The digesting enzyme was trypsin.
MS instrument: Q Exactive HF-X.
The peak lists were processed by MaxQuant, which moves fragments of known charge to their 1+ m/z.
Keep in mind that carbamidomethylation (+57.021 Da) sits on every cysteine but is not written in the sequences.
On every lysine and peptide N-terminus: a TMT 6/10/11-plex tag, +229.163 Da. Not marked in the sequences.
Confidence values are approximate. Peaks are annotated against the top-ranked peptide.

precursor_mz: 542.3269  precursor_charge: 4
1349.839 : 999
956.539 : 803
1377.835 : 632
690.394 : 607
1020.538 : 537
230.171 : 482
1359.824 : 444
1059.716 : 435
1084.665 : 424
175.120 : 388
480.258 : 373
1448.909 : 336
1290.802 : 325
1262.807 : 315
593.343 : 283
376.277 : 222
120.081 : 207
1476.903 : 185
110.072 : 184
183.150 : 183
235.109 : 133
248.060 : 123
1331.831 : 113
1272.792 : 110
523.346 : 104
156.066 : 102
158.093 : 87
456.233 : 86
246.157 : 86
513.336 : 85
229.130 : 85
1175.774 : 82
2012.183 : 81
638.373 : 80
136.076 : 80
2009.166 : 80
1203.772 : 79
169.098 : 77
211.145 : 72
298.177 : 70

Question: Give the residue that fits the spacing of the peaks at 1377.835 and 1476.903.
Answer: Difference 99.068, in line with valine (V) (residue mass 99.068).

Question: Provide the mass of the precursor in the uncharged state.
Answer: From (m/z − 1.00728) × 4 we get 2165.278 Da.

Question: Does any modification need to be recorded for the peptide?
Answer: No, none.

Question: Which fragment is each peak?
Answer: 120.08 -> F immonium; 158.09 -> y1-NH3; 175.12 -> y1; 183.15 -> internal PL-CO; 211.15 -> internal PL; 229.13 -> y2-NH3; 230.17 -> cleaved tag; 235.11 -> internal SF; 246.16 -> y2; 298.18 -> internal PLS; 480.26 -> y4; 593.34 -> y5; 690.39 -> y6; 1059.72 -> b3; 1175.77 -> a5; 1203.77 -> b5; 1262.81 -> a6; 1272.79 -> b6-H2O; 1290.80 -> b6; 1349.84 -> a7; 1359.82 -> b7-H2O; 1377.84 -> b7; 1448.91 -> a8; 1476.90 -> b8

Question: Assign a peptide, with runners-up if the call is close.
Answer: KKDGSSSVPLSFAR
ID confidence: very strong

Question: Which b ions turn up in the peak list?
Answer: b3, b5, b6, b7 and b8.